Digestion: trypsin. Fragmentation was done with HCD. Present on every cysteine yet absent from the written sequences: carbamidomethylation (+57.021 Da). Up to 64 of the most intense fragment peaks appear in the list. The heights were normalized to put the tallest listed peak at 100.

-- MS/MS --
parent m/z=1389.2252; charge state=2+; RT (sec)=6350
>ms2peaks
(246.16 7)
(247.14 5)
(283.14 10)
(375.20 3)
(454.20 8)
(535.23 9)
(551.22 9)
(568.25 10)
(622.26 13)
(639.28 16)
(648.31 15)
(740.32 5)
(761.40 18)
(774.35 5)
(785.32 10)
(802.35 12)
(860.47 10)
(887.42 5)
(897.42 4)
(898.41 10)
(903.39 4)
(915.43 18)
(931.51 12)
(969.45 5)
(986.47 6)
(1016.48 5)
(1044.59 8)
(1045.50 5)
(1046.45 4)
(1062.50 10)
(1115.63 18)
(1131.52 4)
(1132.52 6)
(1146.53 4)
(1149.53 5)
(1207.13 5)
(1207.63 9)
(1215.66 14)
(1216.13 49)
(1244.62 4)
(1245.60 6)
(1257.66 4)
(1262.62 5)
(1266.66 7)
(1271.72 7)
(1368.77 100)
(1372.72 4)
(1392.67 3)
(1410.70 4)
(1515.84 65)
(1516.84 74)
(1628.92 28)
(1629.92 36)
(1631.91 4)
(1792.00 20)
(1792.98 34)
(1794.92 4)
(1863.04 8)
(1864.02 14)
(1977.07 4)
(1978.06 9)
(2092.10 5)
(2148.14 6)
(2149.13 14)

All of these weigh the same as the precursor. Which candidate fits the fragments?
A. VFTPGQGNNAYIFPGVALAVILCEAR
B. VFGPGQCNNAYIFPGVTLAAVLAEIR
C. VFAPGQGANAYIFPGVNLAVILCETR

Option A, VFTPGQGNNAYIFPGVALAVILCEAR. How many b and y ions does each candidate match? 22 for A, 1 for B and 1 for C.

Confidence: secure, 99%
What each peak is:
1368.77  y13
1516.84  y14 M+1
1515.84  y14
1629.92  y15 M+1
1628.92  y15
1792.00  y16
915.43  b9
761.40  y6
1115.63  y10
648.31  y5
2149.13  y20 M+1
931.51  y8
283.14  internal PGQ
860.47  y7
568.25  internal PGQGNN
898.41  b9-NH3
1207.63  y23-NH3 2+ M+1
1978.06  y18 M+1
535.23  y4
454.20  internal PGQGN
1863.04  y17
1044.59  y9
246.16  y2
1271.72  y12
2148.14  y20
1132.52  b11-NH3
1245.60  b12-NH3
986.47  b10
969.45  b10-NH3
1262.62  b12
1149.53  b11
1207.13  y23-NH3 2+
247.14  b2
1977.07  y18
1257.66  y24-NH3 2+
897.42  b9-H2O
1131.52  b11-H2O
1244.62  b12-H2O
375.20  y3
1392.67  b13-NH3